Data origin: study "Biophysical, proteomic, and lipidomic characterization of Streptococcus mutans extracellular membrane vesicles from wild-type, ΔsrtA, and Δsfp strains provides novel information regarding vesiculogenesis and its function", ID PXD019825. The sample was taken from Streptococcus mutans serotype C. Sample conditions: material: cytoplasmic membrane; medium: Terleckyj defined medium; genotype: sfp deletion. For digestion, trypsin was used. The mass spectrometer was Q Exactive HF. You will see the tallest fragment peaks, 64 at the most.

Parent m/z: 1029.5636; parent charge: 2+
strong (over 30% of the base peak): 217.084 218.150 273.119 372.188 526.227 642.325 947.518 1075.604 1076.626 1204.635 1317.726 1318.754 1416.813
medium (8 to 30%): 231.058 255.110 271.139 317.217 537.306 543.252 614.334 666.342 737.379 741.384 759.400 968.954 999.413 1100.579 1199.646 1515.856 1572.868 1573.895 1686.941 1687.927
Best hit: SGQVNGVVLEKPIAEGYVAK (0.99)
Chemical formula: C92H152N24O29
Monoisotopic mass: 2057.1157 Da
Error: -1.5 ppm
Matched intensity: 72%
Cleavages seen: 14 of 19
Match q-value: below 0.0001
Source protein: Transporter substrate-binding domain-containing protein (IGS65_004050, A0AAX1K4K2)
Position in protein: 189-208
Taxon: Streptococcus mutans
Interpreted peaks:
| m/z | ion |
|---|---|
| 218.15 | y2 |
| 255.11 | b3-H2O |
| 271.14 | int. VNG |
| 273.12 | b3 |
| 317.22 | y3 |
| 372.19 | b4 |
| 526.23 | b6-NH3 |
| 537.31 | y5 |
| 543.25 | b6 |
| 642.33 | b7 |
| 666.34 | y6 |
| 737.38 | y7 |
| 741.38 | b8 |
| 947.52 | y9 |
| 1075.60 | y10 |
| 1204.64 | y11 |
| 1317.73 | y12 |
| 1416.81 | y13 |
| 1515.86 | y14 |
| 1572.87 | y15 |
| 1686.94 | y16 |